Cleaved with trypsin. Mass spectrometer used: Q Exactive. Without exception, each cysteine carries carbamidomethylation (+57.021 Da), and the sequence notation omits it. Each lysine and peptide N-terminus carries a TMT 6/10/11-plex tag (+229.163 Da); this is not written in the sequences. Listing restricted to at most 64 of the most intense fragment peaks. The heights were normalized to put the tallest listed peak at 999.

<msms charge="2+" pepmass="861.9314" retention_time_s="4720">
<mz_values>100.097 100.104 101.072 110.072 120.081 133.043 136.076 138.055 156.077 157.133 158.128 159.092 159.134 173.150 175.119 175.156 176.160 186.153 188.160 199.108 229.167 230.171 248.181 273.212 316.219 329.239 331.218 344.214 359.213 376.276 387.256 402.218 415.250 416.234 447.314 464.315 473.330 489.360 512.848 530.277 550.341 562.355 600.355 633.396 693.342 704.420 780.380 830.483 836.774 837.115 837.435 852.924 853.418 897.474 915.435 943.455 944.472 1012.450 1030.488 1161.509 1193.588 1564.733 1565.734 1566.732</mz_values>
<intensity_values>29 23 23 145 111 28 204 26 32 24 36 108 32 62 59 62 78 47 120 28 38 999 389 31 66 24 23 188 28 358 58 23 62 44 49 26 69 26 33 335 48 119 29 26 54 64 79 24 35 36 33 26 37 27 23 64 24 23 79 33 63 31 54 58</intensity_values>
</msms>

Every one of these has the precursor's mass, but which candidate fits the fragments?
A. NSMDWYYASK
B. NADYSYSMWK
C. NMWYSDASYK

B

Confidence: very strong, 99%
Peak annotations: y1 +K 376.276 | y2 +W 562.355 | y7 1193.588 | b1 +N 344.214 | b2 +A 415.250 | b3 +D 530.277 | b4 +Y 693.342 | b5 +S 780.380 | b8 +YSM 1161.509 | b7-H2O 1012.450 | a1 316.219 | a2 387.256 | prec-H2O²⁺ 852.924 | prec-NH3²⁺ 853.418 | Y immonium 136.076 | W immonium 159.092 | intact tag 230.171